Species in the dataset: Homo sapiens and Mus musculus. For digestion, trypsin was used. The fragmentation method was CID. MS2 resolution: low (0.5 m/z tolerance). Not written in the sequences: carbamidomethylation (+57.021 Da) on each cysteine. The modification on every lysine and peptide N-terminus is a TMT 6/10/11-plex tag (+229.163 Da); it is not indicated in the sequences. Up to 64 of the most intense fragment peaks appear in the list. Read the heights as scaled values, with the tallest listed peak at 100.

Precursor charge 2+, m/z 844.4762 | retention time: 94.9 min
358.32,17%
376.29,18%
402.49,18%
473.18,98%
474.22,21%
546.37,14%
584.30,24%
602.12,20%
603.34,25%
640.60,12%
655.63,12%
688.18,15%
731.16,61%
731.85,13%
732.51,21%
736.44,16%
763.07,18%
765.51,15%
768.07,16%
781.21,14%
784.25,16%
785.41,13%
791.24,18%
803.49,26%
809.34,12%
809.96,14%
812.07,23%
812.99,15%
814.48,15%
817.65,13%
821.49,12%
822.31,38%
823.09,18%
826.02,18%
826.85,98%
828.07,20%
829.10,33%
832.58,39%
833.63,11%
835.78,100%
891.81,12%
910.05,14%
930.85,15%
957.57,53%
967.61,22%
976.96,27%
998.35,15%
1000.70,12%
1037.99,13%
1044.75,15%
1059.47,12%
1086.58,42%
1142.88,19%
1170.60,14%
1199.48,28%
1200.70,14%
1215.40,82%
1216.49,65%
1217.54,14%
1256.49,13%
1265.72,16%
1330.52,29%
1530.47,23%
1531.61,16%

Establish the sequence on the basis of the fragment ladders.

Precursor m/z = 844.4762, charge = 2+, neutral mass = 1686.938 Da.

y ladder, starting at 19.018 for water plus a proton, read from the C-terminus:
y1 376.29: +357.27 = K(+229.16)
y2 473.18: +96.89 = P
y3 602.12: +128.94 = E
y? 957.57: +355.45 = a gap, left open
y? 1199.48: +241.91 = tentatively E + L/I, or N + Q, order unknown
y? 1330.52: +131.04 = M
From the last y ion up to MH+: 357.43 = Q with the terminal +229.16

b series, N-terminal residue first, counted from a proton (1.007):
b? 546.37: +545.36 = tentatively C(+57.02) + R, after taking off the terminal +229.16, order unknown
b? 603.34: +56.97 = G
b? 1086.58: +483.24 = a gap, left open
b? 1215.40: +128.82 = E
From: last b ion; to: whole peptide (MH+ - H2O); difference: 454.53 = tentatively K(+229.16) + P, order unknown

The complement of y 1199.48 lies 56.90 from b 546.37: G
The complement of y 957.57 lies 128.04 from b 603.34: Q

Reading, N- to C-terminus: QMGGQ<355.45>EPK (unresolved stretches are given as masses).

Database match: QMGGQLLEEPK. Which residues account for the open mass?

LLE weighs 355.211, for the gap of 355.45.
Peptide mass: 1686.938 Da (calculated).

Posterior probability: 99%
Fragment matches: {"y_1": 376.29, "y_2": 473.18, "y_2 isotope": 474.22, "b_3": 546.37, "y_3-H2O": 584.30, "y_3": 602.12, "b_4": 603.34, "y_4 or b_5": 731.16, "parent-H2O++": 835.78, "y_6": 957.57, "b_8": 1086.58, "y_9": 1199.48, "b_9": 1215.40, "b_9 isotope": 1216.49, "y_10": 1330.52}